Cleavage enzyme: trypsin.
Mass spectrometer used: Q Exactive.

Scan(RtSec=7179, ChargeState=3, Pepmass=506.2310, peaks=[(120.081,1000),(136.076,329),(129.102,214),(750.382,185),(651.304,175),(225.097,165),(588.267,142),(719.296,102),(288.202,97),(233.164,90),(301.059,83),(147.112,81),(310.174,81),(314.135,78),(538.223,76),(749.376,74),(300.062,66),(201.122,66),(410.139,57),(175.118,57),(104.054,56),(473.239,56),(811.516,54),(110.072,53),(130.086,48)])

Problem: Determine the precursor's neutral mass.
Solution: 1515.671 Da, from (m/z − 1.00728) × 3.

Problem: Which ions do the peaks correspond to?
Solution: 147.112 is y1 +K; 310.174 is y2 +Y; 473.239 is y3 +Y; 588.267 is y4 +D; 719.296 is y5 +M; 225.097 is b2 +SH; 538.223 is b5 +PTD; 651.304 is b6 +L; 129.102 is y1-18; 130.086 is y1-17; 314.135 is internal PTD; 410.139 is internal MDY; 104.054 is imm M; 110.072 is imm H; 120.081 is imm F; 136.076 is imm Y

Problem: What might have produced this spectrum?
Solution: {"SHPTDLFMDYYK": 0.99}

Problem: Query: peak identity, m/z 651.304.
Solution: Identity of m/z 651.304: b6 - the first 6 residues (SHPTDL), charge 1+.